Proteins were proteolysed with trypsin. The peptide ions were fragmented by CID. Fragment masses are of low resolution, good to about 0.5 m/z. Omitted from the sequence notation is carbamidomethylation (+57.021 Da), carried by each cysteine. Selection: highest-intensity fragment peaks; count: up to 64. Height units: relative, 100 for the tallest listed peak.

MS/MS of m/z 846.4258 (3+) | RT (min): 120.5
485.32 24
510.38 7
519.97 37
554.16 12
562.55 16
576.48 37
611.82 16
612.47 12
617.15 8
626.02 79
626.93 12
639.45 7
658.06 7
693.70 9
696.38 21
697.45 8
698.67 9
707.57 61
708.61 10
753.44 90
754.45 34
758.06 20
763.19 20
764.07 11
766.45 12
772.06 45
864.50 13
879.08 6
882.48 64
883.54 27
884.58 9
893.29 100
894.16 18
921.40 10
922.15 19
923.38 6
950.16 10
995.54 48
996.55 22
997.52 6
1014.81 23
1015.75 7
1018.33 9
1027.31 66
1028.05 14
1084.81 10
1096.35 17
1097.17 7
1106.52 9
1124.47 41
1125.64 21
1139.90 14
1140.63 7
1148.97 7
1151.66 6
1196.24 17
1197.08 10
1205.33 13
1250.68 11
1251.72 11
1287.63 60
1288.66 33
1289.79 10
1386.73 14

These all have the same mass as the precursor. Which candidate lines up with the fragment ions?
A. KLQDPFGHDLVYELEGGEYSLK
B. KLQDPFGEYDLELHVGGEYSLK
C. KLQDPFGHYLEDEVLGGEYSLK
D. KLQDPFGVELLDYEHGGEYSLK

Option: A; peptide: KLQDPFGHDLVYELEGGEYSLK.

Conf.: 0.99
Assignments: {"485.32": "b4", "510.38": "y4", "519.97": "b9^2", "576.48": "b10^2", "626.02": "b11^2", "639.45": "y5", "696.38": "y6", "697.45": "y6 M+1", "707.57": "b12^2", "753.44": "y7", "754.45": "y7 M+1", "772.06": "b13^2", "864.50": "y8-18", "882.48": "y8", "883.54": "y8 M+1", "893.29": "b15^2", "921.40": "b16^2", "950.16": "b17^2", "995.54": "y9", "996.55": "y9 M+1", "1014.81": "b18^2", "1027.31": "y18^2", "1084.81": "y19^2", "1096.35": "b19^2", "1106.52": "y10-18", "1124.47": "y10", "1125.64": "y10 M+1", "1148.97": "y20^2", "1151.66": "b10", "1196.24": "b21^2 or y21-18^2", "1205.33": "y21^2", "1250.68": "b11", "1287.63": "y11", "1288.66": "y11 M+1", "1386.73": "y12"}